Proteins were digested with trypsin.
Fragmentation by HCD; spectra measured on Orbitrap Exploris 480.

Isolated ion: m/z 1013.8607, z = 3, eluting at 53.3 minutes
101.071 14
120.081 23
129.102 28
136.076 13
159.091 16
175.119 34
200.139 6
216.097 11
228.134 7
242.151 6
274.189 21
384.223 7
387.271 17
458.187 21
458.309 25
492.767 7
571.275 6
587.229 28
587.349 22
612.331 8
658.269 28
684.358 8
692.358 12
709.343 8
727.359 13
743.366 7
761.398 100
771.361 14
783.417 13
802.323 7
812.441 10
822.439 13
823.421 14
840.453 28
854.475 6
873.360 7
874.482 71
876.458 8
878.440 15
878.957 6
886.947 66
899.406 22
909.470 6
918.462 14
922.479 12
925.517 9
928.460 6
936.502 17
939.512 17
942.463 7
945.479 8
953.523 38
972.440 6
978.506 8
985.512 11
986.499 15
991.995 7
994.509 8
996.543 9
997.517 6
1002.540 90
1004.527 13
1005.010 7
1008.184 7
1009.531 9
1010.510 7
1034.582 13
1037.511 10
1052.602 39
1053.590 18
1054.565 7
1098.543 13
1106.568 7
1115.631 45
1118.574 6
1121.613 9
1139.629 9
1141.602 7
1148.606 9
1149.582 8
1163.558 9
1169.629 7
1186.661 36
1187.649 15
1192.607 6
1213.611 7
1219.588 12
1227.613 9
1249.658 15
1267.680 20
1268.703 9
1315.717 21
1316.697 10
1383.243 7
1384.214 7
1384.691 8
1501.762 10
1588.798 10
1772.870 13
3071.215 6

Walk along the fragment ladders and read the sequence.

The precursor ion (m/z 1013.8607, charge 3+) has a neutral mass of 3038.560 Da.

The y ions, taken from the C-terminus, build up from water plus a proton (19.018):
y1 175.119: +156.101 = R
y2 274.189: +99.070 = V
y3 387.271: +113.082 = L/I
y4 458.309: +71.038 = A
y5 587.349: +129.040 = E
y? 761.398: +174.049 = a gap consistent with A + C, or S + S
y? 874.482: +113.084 = L/I
y? 1002.540: +128.058 = Q
y? 1115.631: +113.091 = L/I
y? 1186.661: +71.030 = A
y? 1315.717: +129.056 = E
y? 1501.762: +186.045 = a gap consistent with A + D, or E + G
y? 1588.798: +87.036 = S
y? 1772.870: +184.072 = a gap consistent with P + S
Delta (MH+ - last y): 1266.70 = an unread stretch

b series | from N-terminus | start H+ (1.007):
b? 384.223: +383.216 = an unread stretch
b? 612.331: +228.108 = a gap consistent with D + L/I, or E + V, or M + P
b? 727.359: +115.028 = D
b? 840.453: +113.094 = L/I
b? 953.523: +113.070 = L/I
b? 1052.602: +99.079 = V
b? 1139.629: +87.027 = S
b? 1267.680: +128.051 = Q

These steps get as far as (383.216 Da)(228.108 Da)DLLVSQ(184.072 Da)S(186.045 Da)EALQL(174.049 Da)EALVR, leaving the gaps open. I and L are not distinguished.

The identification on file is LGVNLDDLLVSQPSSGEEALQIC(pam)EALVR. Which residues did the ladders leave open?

LGVN accounts for the 383.216 gap (calc. 383.217).
LD accounts for the 228.108 gap (calc. 228.111).
PS accounts for the 184.072 gap (calc. 184.085).
GE accounts for the 186.045 gap (calc. 186.064).
C(pam) accounts for the 174.049 gap (calc. 174.046).
Calculated mass 3038.559 Da; observed 3038.560 Da.

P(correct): 0.90
Peak labels: y1 (175.119); y2 (274.189); y3 (387.271); y4 (458.309); y5 (587.349); y6 (761.398); y7 (874.482); y8 (1002.540); y9 (1115.631); y10 (1186.661); y11 (1315.717); y13 (1501.762); y14 (1588.798); y16 (1772.870); y16++ (886.947); b4 (384.223); b6 (612.331); b7 (727.359); b8 (840.453); b9 (953.523); b10 (1052.602); b11 (1139.629); b12 (1267.680); y8-NH3 (985.512); y8-H2O++ (492.767); y10-NH3 (1169.629); y16-NH3++ (878.440); y17-NH3++ (942.463); y21-NH3++ (1148.606); b7-H2O (709.343); b8-H2O (822.439); b8-NH3 (823.421); b9-NH3 (936.502); b10-H2O (1034.582); b11-H2O (1121.613); b12-H2O (1249.658); precursor-NH3+++ (1008.184); internal-NL-CO (200.139); internal-SQ (216.097); internal-NL (228.134); internal-LQ (242.151); internal-NLDD (458.187); internal-PSSGEE (587.229); imm. Q (101.071)